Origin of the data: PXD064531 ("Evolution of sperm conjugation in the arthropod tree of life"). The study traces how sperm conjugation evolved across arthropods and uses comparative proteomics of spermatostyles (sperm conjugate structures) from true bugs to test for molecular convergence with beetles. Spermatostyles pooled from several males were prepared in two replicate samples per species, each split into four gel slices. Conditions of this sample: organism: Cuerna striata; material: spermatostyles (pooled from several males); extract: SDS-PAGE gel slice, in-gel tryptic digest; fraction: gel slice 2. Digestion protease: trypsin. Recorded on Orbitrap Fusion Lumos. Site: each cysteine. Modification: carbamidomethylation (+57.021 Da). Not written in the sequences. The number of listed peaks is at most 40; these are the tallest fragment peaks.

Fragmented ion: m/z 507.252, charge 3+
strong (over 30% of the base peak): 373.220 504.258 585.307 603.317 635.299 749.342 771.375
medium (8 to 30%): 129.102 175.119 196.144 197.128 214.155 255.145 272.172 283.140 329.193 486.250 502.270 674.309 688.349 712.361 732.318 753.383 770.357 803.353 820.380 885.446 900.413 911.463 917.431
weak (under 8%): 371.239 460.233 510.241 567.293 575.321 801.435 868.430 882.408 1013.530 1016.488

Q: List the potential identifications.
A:
#1 KLMETPANMMTPR | very strong

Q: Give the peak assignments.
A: y(4) = 504.258, y(6) = 749.342, b(5) = 603.317, y(5) = 635.299, b(5)-18 = 585.307, b(8) = 885.446, y(2) = 272.172, y(4)-18 = 486.250, y(8)-17 = 900.413, y(2)-17 = 255.145, y(6)-17 = 732.318, y(7) = 820.380, y(1) = 175.119, y(7)-17 = 803.353, internal PAN = 283.140, y(8) = 917.431, b(4) = 502.270, b(8)-17 = 868.430, a(5) = 575.321, b(9) = 1016.488